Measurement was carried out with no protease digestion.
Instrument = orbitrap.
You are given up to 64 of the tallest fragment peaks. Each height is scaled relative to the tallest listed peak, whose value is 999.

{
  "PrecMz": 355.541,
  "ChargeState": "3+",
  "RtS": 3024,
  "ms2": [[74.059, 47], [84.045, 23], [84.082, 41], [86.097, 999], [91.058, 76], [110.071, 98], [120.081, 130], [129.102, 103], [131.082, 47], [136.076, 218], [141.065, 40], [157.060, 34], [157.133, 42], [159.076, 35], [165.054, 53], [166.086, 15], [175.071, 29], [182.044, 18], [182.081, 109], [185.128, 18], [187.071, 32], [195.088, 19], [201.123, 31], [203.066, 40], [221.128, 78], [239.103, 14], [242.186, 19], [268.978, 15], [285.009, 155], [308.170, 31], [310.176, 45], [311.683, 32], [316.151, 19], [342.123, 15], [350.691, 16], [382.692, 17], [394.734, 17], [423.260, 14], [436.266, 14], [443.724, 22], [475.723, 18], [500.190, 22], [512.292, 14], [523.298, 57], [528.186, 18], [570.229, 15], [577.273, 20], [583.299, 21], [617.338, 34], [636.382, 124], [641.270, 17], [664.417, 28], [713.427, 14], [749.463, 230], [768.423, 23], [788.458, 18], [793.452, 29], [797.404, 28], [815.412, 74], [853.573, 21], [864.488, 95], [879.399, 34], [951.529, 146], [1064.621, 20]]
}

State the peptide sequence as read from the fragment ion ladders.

Neutral precursor mass: 1063.601 Da, from m/z 355.541 at charge 3+.

Beginning at water plus a proton (19.018), read the y ions from the C-terminus:
y1 182.081: +163.063 = Y
y2 239.103: +57.022 = G
y4 523.298: +284.195 = possibly K + R (order not shown)
y5 636.382: +113.084 = L/I
y6 749.463: +113.081 = L/I
y7 864.488: +115.025 = D
y8 951.529: +87.041 = S
Gap from the last y ion to MH+: 113.08 = L/I

From a start of one proton (1.007), the b ions read from the N-terminal end:
b2 201.123: +200.116 = possibly L/I + S, or T + V (order not shown)
b3 316.151: +115.028 = D

Combined: LSDLL{284.195}GY. These steps give only the mass of each gap. L is written for L/I.

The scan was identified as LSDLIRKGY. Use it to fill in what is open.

RK weighs 284.196, for the gap of 284.195.
Whole peptide: calculated 1063.603 Da, measured 1063.601.

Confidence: 99%
Identified fragments: 84.082 imm. K-NH3 | 86.097 imm. L/I | 136.076 imm. Y | 175.071 int(SD-CO) | 182.081 y1+ | 201.123 b2+ | 203.066 int(SD) | 239.103 y2+ | 316.151 b3+ | 523.298 y4+ | 636.382 y5+ | 749.463 y6+ | 864.488 y7+ | 951.529 y8+